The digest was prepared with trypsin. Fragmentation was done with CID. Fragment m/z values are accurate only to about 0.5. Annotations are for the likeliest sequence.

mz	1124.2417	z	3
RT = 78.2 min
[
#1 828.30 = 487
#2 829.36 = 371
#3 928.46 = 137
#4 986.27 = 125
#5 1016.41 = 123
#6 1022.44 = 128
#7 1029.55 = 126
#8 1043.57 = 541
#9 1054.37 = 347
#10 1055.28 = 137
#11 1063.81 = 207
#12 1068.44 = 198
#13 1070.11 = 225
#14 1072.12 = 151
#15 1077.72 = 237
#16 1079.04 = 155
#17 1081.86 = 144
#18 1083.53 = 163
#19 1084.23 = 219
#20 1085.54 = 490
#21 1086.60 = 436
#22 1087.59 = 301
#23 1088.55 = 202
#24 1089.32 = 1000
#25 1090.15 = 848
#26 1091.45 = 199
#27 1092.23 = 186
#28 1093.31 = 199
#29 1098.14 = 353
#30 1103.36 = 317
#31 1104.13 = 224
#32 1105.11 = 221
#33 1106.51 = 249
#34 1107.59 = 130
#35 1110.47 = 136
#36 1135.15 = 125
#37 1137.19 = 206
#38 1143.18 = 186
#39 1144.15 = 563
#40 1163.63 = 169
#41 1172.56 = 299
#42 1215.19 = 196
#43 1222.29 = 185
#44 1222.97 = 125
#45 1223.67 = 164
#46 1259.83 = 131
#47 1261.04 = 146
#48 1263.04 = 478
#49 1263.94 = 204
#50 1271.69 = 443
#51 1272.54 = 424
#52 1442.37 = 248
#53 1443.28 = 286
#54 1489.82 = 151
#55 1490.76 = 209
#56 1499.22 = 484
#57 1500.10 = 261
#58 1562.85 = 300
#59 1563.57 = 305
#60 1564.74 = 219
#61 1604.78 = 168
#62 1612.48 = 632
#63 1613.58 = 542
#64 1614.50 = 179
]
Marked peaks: 828.30: y7, 1085.54: y10 +GTV, 928.46: b16²⁺, 1022.44: b18²⁺ +TS, 1143.18: b20²⁺ +QL, 1222.29: b22²⁺ +GT, 1271.69: b23²⁺ +V, 1442.37: b26²⁺ +NNI, 1499.22: b27²⁺ +I, 1562.85: b28²⁺ +Q, 1612.48: b29²⁺ +V, 1489.82: b27-H2O²⁺
Assignment: FFVDGQWTHDPSEPIVTSQLGTVNNIIQVK as its M+1 isotope (confidence 75%)
Measured neutral mass: 3369.703 Da (M+1 peak)